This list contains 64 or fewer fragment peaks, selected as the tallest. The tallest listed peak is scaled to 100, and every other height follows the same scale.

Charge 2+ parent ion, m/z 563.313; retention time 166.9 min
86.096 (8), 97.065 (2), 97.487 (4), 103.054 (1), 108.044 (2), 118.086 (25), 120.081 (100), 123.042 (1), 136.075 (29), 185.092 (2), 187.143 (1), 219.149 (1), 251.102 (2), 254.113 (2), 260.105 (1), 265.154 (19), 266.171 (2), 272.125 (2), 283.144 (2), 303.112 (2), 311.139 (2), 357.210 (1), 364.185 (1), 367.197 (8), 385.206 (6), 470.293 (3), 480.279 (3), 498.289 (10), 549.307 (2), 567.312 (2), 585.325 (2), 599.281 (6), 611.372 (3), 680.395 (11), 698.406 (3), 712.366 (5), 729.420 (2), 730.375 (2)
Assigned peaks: 86.096 -> imm. L/I, 118.086 -> y(1), 120.081 -> imm. F, 136.075 -> imm. Y, 185.092 -> internal PS, 251.102 -> internal SY, 254.113 -> internal PSS-H2O, 265.154 -> y(2), 272.125 -> internal PSS, 283.144 -> internal YF-CO, 311.139 -> internal YF, 357.210 -> a(4), 364.185 -> internal LSY, 367.197 -> b(4)-H2O, 385.206 -> b(4), 470.293 -> a(5), 480.279 -> b(5)-H2O, 498.289 -> b(5), 585.325 -> internal PSSLLS, 611.372 -> b(6), 680.395 -> b(7)-H2O, 698.406 -> b(7)
Proposed peptide: LPSSLLSYFV (99%)
PTMs: none | Chemical formula: C55H84N10O15 | Share of listed intensity explained: 86% | Bonds covered: 6 of 9 | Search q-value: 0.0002 | Protein match: Zuotin (ZUO1, P32527) | Residues: 424-433 | Observed mass: 1124.611 Da | Order not shown by the fragments: L1-S4

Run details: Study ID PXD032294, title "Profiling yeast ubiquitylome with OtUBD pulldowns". The sample was taken from Saccharomyces cerevisiae. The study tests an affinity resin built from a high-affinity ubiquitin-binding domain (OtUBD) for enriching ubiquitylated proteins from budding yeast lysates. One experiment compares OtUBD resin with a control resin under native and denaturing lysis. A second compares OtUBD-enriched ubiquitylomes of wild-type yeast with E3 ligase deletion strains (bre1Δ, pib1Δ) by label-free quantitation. Conditions of this sample: material: whole cell lysate, affinity pulldown eluate; medium: YPD; time: mid-exponential phase. Digestion protease: trypsin. Instrument: Q Exactive.